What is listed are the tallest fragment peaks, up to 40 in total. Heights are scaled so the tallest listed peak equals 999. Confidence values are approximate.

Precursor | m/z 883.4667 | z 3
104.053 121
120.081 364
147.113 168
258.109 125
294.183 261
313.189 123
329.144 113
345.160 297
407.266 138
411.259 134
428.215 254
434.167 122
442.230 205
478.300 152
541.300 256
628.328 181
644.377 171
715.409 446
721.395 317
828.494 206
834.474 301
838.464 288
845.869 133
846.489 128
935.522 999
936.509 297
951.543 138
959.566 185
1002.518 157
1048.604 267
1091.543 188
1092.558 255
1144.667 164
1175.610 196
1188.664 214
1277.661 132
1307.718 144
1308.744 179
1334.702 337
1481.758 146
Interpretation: IAQEVSPLLSEFGNDITLNEALFK
Confidence: almost certain
Alternative assignments: -
Mods: none | Elemental formula: C120H190N28O39 | Theoretical neutral mass: 2647.3745 Da | Precursor error: +1.4 ppm | Intensity explained: 63% | Bonds covered: 17 of 23 | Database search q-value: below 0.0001 | Protein: Oligopeptidase A (Celly_2107, F0REF3)
Peaks accounted for: y8 935.522, imm. F 120.081, y12 1334.702, y6 721.395, y7 834.474, b8 838.464, y9 1048.604, y2 294.183, b5 541.300, int AQEV 428.215, b4 442.230, b6 628.328, y1 147.113, y18-NH3++ 1002.518, y4 478.300, y13 1481.758, b9 951.543, y3 407.266, int SPLL 411.259, y11 1277.661, int QE 258.109, b3 313.189, int FGND 434.167, int AQE 329.144
Likely co-fragmented peptide: MVNLYNALLLAESVSK, charge 2, m/z 882.98; its peaks: b3 345.160, y8 846.489, y11 1144.667, y12 1307.718

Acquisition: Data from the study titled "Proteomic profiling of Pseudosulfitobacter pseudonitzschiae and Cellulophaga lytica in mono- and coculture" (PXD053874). The study's record names Cellulophaga lytica and Pseudosulfitobacter pseudonitzschiae. Experimental condition: material: cells from agar colonies; medium: RMAR agar (1.2% agar). Digested with trypsin. The instrument was Orbitrap Exploris 480, and the fragmentation method was HCD.